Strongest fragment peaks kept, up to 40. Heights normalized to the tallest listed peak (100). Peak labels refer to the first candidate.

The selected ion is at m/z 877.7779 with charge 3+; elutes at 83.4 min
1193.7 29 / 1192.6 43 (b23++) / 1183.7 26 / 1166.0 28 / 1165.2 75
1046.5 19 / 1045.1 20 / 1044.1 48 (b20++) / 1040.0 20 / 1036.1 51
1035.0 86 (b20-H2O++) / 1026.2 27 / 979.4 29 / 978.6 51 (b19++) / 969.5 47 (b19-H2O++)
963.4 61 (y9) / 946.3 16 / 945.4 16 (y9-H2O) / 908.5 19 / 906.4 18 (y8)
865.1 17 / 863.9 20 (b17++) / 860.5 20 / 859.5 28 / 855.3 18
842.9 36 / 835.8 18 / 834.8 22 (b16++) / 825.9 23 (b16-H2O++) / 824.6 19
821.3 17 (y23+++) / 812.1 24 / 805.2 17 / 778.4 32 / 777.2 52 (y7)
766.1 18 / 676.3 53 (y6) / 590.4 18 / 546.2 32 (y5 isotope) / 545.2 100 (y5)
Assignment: GLQVVEHACSVTSLMLGETMPSITK
Assignment confidence: good, 90%
Mods: none; Molecular formula: C112H191N29O37S3; Calculated monoisotopic mass: 2630.3118 Da; Intensity explained: 53%; Backbone bonds with an ion: 7 of 24; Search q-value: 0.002

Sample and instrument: The proteins were cleaved with trypsin. The method of fragmentation was CID. Fragment tolerance: 0.5 m/z.